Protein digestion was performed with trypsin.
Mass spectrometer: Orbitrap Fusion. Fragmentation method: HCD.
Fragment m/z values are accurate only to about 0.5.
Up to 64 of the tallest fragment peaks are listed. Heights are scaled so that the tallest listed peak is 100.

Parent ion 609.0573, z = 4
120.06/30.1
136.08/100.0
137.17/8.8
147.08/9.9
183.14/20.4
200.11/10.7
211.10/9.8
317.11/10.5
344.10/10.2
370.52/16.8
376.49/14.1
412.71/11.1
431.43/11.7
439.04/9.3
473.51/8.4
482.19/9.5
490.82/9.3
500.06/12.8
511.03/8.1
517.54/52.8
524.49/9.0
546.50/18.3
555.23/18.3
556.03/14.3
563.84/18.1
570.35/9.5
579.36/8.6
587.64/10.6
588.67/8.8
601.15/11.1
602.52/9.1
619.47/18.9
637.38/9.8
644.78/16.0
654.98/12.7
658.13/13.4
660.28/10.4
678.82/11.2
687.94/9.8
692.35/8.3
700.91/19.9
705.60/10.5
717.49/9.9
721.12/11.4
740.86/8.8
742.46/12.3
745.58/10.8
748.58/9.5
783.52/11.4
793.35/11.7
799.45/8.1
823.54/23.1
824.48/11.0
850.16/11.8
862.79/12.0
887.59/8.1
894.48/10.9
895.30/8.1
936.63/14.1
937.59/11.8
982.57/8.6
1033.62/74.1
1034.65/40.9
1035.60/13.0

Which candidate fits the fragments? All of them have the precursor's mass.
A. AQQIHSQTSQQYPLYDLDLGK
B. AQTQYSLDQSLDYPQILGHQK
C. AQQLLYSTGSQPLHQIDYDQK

Pick A, AQQIHSQTSQQYPLYDLDLGK.

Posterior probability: 0.99
Explained peaks: 136.08 Y immonium | 147.08 y1 | 183.14 b2-NH3 | 200.11 b2 | 517.54 y9++ | 619.47 b11++ | 660.28 y6 | 700.91 b12++ | 793.35 b7 | 823.54 y7 | 824.48 y7 iso1 | 887.59 b15++ | 894.48 b8 | 936.63 y8 | 1033.62 y9 | 1034.65 y9 iso1